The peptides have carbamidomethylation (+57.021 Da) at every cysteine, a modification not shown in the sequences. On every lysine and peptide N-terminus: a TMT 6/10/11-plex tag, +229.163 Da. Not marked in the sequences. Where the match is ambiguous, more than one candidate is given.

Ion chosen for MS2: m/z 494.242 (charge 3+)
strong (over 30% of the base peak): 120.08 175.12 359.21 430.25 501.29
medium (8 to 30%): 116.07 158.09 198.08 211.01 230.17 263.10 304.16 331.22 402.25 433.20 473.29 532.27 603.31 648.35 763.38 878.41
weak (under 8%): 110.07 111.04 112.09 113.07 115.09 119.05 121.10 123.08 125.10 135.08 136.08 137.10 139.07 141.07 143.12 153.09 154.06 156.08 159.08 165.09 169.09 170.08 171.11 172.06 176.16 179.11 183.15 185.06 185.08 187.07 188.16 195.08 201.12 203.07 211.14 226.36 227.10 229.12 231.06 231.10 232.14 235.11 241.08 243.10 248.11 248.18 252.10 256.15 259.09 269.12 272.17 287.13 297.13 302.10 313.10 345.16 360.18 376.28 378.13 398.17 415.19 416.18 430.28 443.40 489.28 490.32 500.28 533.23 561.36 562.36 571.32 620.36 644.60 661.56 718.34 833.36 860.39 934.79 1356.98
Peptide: EAAFDDAVEER
Match confidence: 0.99
Monoisotopic mass: 1479.7044 Da; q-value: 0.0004; Protein match: Histone-binding protein RBBP4 (RBBP4, Q09028); Organism: Homo sapiens
Peak identities: 175.12 = y1 +R | 304.16 = y2 +E | 433.20 = y3 +E | 532.27 = y4 +V | 603.31 = y5 +A | 718.34 = y6 +D | 833.36 = y7 +D | 359.21 = b1 +E | 430.25 = b2 +A | 501.29 = b3 +A | 648.35 = b4 +F | 763.38 = b5 +D | 878.41 = b6 +D | 158.09 = y1-NH3 | 287.13 = y2-NH3 | 415.19 = y3-H2O | 416.18 = y3-NH3 | 860.39 = b6-H2O | 331.22 = a1 | 402.25 = a2 | 473.29 = a3 | 620.36 = a4 | 143.12 = internal AV-CO | 159.08 = internal DA-CO | 171.11 = internal AV | 187.07 = internal DA | 201.12 = internal VE-CO | 203.07 = internal DD-CO | 229.12 = internal VE | 231.06 = internal DD | 231.10 = internal EE-CO | 235.11 = internal FD-CO | 241.08 = internal EE-H2O | 259.09 = internal EE | 263.10 = internal FD | 302.10 = internal DDA | 378.13 = internal FDD | 112.09 = immonium R-NH3 | 120.08 = immonium F | 230.17 = intact tag

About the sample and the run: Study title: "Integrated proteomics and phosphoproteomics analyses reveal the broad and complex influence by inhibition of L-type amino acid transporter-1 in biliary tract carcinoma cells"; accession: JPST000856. Sample source (organism): Homo sapiens. The sample: strain: KKU-100; material: biliary tract cancer cells; extract: whole proteome. Digest: trypsin. Note that the instrument was Q Exactive.